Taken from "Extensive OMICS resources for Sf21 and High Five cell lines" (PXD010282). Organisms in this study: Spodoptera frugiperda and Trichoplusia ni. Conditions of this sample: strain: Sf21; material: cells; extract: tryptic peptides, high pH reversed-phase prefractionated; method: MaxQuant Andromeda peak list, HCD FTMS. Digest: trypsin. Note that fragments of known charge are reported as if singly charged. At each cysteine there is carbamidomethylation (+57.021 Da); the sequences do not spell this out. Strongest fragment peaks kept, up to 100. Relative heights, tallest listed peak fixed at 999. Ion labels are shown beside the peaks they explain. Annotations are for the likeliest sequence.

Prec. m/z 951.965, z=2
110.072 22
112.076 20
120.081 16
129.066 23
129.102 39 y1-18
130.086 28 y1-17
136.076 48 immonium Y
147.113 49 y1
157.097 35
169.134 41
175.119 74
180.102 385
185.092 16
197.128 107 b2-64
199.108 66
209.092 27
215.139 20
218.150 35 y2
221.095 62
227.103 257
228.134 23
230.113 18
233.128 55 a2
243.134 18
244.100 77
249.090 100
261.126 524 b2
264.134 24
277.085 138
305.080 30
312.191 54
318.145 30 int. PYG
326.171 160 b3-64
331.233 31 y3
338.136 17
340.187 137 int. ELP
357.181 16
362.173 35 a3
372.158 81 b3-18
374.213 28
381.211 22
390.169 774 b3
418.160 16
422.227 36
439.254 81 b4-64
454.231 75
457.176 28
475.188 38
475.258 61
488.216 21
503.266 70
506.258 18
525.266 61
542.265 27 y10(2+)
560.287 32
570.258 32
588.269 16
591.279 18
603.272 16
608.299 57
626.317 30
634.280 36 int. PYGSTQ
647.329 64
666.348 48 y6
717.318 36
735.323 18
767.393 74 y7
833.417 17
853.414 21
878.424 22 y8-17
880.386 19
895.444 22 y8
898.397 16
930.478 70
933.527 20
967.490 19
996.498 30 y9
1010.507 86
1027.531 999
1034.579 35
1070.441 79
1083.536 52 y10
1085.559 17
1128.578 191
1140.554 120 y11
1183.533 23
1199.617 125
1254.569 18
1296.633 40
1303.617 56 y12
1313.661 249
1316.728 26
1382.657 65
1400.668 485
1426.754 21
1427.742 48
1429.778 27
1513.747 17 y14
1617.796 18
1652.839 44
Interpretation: LM[Oxidation]ELPYGSTQTYGDLAK
Conf.: 0.99
Elemental formula: C84H131N19O29S
Calculated mass: 1901.9081 Da
Intensity explained: 35%
Cleavages seen: 12 of 16
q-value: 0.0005
Precursor neutral mass: 1901.915 Da
Order not shown by the fragments: L1-M2, L4-P5, Y12-D14